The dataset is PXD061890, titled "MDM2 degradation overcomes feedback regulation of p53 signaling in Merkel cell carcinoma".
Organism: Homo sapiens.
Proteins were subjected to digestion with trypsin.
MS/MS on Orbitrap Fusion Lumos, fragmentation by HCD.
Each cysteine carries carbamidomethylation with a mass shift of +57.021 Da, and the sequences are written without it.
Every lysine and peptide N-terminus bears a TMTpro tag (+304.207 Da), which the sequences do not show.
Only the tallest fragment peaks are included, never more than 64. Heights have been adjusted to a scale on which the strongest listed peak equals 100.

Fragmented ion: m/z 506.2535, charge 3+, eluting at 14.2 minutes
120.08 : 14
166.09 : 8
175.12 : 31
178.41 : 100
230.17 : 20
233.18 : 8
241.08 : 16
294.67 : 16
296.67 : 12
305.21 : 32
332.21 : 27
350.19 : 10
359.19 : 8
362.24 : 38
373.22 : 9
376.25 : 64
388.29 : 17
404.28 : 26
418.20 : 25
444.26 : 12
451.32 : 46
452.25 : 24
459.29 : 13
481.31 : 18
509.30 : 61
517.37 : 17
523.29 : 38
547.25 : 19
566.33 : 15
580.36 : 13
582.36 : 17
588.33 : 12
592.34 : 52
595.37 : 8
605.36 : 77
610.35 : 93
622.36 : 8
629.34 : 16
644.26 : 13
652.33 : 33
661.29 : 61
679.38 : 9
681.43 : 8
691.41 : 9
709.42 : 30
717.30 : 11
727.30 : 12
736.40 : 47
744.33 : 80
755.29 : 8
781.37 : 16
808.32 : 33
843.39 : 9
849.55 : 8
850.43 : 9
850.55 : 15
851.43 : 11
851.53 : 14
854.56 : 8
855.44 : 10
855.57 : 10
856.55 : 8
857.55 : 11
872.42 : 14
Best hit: GFTVM[+15.9949]NENER (prob. 0.99)
Calculated monoisotopic mass: 1515.7312 Da
Error: +4.9 ppm
Explained intensity: 42%
Backbone bonds with an ion: 8 of 9
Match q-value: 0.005
Protein match: Choline-phosphate cytidylyltransferase A (PCYT1A, P49585)
Location: 123-132
Identified fragments:
120.08 : 14 (immonium F)
166.09 : 8 (?)
175.12 : 31 (y1)
178.41 : 100 (?)
230.17 : 20 (?)
233.18 : 8 (?)
241.08 : 16 (?)
294.67 : 16 (?)
296.67 : 12 (?)
305.21 : 32 (cleaved tag)
332.21 : 27 (?)
350.19 : 10 (?)
359.19 : 8 (?)
362.24 : 38 (b1)
373.22 : 9 (?)
376.25 : 64 (?)
388.29 : 17 (?)
404.28 : 26 (?)
418.20 : 25 (y3)
444.26 : 12 (?)
451.32 : 46 (?)
452.25 : 24 (?)
459.29 : 13 (?)
481.31 : 18 (a2)
509.30 : 61 (b2)
517.37 : 17 (?)
523.29 : 38 (?)
547.25 : 19 (y4)
566.33 : 15 (?)
580.36 : 13 (?)
582.36 : 17 (a3)
588.33 : 12 (?)
592.34 : 52 (b3-18)
595.37 : 8 (?)
605.36 : 77 (?)
610.35 : 93 (b3)
622.36 : 8 (?)
629.34 : 16 (?)
644.26 : 13 (y5-17)
652.33 : 33 (?)
661.29 : 61 (y5)
679.38 : 9 (?)
681.43 : 8 (a4)
691.41 : 9 (b4-18)
709.42 : 30 (b4)
717.30 : 11 (?)
727.30 : 12 (?)
736.40 : 47 (?)
744.33 : 80 (y6-64)
755.29 : 8 (?)
781.37 : 16 (?)
808.32 : 33 (y6)
843.39 : 9 (y7-64)
849.55 : 8 (?)
850.43 : 9 (?)
850.55 : 15 (?)
851.43 : 11 (?)
851.53 : 14 (?)
854.56 : 8 (?)
855.44 : 10 (?)
855.57 : 10 (?)
856.55 : 8 (?)
857.55 : 11 (?)
872.42 : 14 (?)